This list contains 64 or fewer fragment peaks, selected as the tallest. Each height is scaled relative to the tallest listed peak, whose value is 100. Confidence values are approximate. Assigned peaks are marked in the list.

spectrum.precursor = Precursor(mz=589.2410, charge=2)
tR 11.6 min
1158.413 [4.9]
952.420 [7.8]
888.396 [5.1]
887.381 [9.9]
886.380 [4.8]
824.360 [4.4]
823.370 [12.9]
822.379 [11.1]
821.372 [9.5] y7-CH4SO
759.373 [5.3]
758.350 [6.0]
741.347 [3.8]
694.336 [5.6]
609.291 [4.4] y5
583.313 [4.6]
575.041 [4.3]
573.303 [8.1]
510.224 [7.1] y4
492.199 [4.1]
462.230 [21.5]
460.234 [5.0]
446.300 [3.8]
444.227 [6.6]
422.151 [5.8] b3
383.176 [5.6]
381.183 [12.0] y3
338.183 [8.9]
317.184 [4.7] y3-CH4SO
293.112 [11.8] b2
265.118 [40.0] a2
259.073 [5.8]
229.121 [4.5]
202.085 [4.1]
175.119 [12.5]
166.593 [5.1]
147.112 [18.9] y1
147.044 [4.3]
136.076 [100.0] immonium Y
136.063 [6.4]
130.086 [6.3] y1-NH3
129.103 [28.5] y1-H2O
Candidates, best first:
1. YEEM(ox)VESM(ox)K, probability 99%
Formula: C48H76N10O20S2
Theoretical neutral mass: 1176.4679 Da
Mass error: -0.4 ppm
Bonds covered: 6 of 8
Neutral mass: 1176.467 Da

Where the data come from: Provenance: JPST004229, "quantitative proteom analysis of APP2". Source species: Arabidopsis thaliana. The study examines how Rubisco large subunit (RbcL) in Arabidopsis is processed at its N-terminus by chloroplast aminopeptidases (MetAP1C, AMPP2) and the acetyltransferase GNAT7. It asks how disrupting this pathway affects Rubisco assembly, stimulation and stability. This dataset is a quantitative proteome analysis related to AMPP2. Enzyme used for proteolysis: trypsin. Instrument used: Orbitrap Exploris 480. Fragmentation used: HCD.